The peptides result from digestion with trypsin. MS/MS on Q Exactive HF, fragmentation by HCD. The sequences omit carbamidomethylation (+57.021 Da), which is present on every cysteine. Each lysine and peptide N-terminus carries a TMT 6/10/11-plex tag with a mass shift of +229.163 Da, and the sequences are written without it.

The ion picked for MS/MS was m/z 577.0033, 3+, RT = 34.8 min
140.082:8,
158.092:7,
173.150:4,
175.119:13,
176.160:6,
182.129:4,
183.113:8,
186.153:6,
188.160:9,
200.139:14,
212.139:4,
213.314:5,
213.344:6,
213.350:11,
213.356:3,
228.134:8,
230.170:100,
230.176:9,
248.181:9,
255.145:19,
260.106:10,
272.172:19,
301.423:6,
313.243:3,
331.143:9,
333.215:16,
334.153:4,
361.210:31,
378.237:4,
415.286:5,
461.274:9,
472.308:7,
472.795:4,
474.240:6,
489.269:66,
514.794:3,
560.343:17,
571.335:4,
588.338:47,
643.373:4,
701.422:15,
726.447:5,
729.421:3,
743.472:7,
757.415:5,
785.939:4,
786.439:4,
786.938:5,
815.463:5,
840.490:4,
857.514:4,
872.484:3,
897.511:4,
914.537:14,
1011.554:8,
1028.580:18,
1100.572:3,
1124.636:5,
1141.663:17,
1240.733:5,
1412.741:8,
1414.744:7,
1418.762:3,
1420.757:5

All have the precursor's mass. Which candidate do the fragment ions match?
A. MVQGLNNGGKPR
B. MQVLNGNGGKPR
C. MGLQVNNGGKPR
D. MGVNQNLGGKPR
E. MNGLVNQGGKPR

B, peptide MQVLNGNGGKPR.

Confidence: 99%
Fragment matches: 230.170 cleaved tag | 489.269 b2 | 588.338 b3 | 361.210 b1 | 272.172 y2 | 255.145 y2-17 | 1028.580 y8 | 560.343 a3 | 1141.663 y9 | 333.215 a1 | 701.422 b4 | 914.537 y7 | 200.139 QV-28 internal | 175.119 y1 | 461.274 a2 | 228.134 QV internal | 1011.554 y8-17 | 472.308 GGK internal | 158.092 y1-17 | 743.472 y5 | 815.463 b5 | 1124.636 y9-17 | 1240.733 y10 | 726.447 y5-17 | 415.286 GK internal | 857.514 y6 | 897.511 y7-17 | 840.490 y6-17 | 571.335 y9(2+) | 1100.572 b9 | 872.484 b6 | 729.421 b10(2+) | 514.794 y8(2+)